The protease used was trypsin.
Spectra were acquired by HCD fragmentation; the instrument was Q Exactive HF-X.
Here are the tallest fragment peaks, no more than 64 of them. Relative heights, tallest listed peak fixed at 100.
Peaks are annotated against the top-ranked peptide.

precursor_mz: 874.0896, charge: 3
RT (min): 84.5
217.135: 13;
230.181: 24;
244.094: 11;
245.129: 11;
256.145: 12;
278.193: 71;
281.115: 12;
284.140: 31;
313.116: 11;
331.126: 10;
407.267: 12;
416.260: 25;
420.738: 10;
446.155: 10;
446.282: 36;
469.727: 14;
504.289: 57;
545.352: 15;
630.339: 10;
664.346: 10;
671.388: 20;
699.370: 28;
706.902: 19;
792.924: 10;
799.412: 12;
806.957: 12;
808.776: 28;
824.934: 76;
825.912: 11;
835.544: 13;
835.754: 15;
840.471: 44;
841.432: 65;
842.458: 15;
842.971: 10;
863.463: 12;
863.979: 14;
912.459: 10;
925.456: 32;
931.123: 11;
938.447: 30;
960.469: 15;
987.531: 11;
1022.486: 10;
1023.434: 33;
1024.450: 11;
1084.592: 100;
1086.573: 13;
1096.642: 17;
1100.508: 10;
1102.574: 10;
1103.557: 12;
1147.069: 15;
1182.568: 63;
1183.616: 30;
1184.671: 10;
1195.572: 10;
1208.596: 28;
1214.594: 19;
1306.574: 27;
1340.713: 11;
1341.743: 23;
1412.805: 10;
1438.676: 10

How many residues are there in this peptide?
The peptide is 22 residues long.

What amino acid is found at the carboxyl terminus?
R, that is, arginine.

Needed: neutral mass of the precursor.
M = (m/z − 1.00728) × 3 = 2619.247 Da.

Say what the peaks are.
* 278.193 = y2
* 504.289 = y4
* 938.447 = y8
* 469.727 = y8(2+)
* 1182.568 = y10
* 799.412 = y13(2+)
* 912.459 = y15(2+)
* 230.181 = b2
* 630.339 = b6
* 1023.434 = b9
* 1306.574 = b11
* 1438.676 = b12
* 840.471 = y8-H3PO4
* 420.738 = y8-H3PO4(2+)
* 987.531 = y9-H3PO4
* 1084.592 = y10-H3PO4
* 863.463 = y15-H3PO4(2+)
* 1147.069 = y20-H3PO4(2+)
* 1195.572 = y21-H3PO4(2+)
* 699.370 = b7-H3PO4
* 925.456 = b9-H3PO4
* 1208.596 = b11-H3PO4
* 1340.713 = b12-H3PO4
* 792.924 = b14-H3PO4(2+)
* 841.432 = prec-H3PO4(3+)
* 217.135 = internal PF-CO
* 245.129 = internal PF
* 256.145 = internal PW-CO
* 284.140 = internal PW
* 416.260 = internal PWK[+4.0251]

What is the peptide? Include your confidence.
  K[+4.0251]PSPSES[+79.9663]PEPWK[+4.0251]PFPAVS[+79.9663]PEPR[+6.0201] (fairly confident, 95%)

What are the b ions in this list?
b2, b6, b9, b11 and b12.

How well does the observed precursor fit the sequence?
Computed m/z 874.0859, giving +4.2 ppm error.

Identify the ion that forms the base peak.
m/z 1084.592 = y10-H3PO4; the last 10 residues (PFPAVSPEPR), charge 1+ after loss of phosphoric acid.

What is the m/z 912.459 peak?
The ion y15(2+) gives the peak at m/z 912.459; it corresponds to the last 15 residues (PEPWKPFPAVSPEPR), charge 2+.